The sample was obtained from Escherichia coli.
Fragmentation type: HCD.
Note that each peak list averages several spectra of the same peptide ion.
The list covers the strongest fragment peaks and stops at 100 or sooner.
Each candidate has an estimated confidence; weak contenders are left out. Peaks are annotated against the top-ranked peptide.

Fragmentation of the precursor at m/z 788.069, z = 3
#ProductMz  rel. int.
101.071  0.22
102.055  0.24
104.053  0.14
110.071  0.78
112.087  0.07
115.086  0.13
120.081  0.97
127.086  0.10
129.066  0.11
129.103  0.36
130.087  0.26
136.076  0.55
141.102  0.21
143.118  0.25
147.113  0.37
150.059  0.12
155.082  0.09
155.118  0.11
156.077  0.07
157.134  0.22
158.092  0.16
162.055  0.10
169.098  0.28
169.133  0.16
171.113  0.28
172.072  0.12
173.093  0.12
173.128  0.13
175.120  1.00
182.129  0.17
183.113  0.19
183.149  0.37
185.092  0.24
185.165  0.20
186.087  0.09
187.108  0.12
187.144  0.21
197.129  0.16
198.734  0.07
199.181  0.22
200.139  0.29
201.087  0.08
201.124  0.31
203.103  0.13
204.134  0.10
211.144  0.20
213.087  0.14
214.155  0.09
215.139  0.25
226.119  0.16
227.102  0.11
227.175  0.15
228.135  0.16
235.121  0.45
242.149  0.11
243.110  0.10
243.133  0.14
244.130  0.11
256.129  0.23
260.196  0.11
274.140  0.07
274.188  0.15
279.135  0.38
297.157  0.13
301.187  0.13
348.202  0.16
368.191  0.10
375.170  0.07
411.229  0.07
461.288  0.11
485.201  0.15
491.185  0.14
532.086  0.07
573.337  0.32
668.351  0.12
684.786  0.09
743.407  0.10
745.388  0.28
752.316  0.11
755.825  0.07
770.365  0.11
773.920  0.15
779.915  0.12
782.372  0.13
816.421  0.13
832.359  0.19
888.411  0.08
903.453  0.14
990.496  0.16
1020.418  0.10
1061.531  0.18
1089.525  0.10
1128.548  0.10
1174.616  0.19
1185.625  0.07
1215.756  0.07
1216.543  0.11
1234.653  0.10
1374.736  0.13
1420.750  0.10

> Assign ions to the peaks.
175.120: y1 +R
274.188: y2 +V
573.337: y5 +AVE
745.388: y7 +GN(+0.98)
816.421: y8 +A
903.453: y9 +S
990.496: y10 +S
1061.531: y11 +A
1174.616: y12 +L
203.103: b2 +TT
274.140: b3 +A
1089.525: b10
158.092: y1-NH3
185.092: b2-H2O
256.129: b3-H2O
101.071: immonium Q
102.055: immonium E
104.053: immonium M
112.087: immonium R-NH3

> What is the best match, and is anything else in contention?
TTALLTDMNQVLASSAGN(+0.98)AVEVR
Match confidence: 99%
Next best: none

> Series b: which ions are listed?
b2, b3 and b10.

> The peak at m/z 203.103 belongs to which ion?
Peak m/z 203.103 -> b2: the first 2 residues (TT), charge 1+.

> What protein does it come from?
Thymidine phosphorylase (deoA, P07650), residues 235 to 257.

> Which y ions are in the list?
y1, y2, y5, y7, y8, y9, y10, y11 and y12.